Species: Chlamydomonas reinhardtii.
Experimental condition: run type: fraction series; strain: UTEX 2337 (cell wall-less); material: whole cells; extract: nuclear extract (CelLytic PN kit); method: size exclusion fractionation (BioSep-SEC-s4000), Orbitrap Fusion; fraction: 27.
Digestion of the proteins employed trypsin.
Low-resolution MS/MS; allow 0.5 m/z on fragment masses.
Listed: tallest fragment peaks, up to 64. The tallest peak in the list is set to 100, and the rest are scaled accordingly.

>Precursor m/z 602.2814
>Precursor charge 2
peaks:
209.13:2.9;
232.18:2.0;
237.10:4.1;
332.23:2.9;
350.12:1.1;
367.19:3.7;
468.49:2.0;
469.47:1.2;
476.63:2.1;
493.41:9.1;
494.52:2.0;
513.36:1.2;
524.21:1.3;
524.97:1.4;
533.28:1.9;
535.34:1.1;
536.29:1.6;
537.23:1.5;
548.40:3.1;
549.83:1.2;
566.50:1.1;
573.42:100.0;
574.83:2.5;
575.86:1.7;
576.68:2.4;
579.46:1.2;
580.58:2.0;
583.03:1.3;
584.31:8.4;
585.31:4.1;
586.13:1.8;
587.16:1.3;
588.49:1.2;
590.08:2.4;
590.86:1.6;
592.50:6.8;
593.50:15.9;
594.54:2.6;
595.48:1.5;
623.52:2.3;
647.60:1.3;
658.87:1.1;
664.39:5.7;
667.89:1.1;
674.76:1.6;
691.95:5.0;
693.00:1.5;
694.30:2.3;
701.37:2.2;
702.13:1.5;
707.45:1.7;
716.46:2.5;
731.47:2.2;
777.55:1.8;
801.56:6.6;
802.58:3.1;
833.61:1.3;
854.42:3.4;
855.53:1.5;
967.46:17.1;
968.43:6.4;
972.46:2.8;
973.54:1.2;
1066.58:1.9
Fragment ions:
209.13	a2
232.18	y2
237.10	b2
332.23	b3-H2O
584.31	a5
593.50	precursor-H2O++
854.42	y7
855.53	y7 isotope
967.46	y8
968.43	y8 isotope
972.46	b8
973.54	b8 isotope
Best hit: HVLFDNMDGR - secure
PTMs: none | Monoisotopic mass: 1202.5502 Da | Error: -1.7 ppm | Explained intensity: 24% | Protein: Uncharacterized protein (CHLRE_03g151800v5, A0A2K3DVS3) | Neutral mass: 1202.548 Da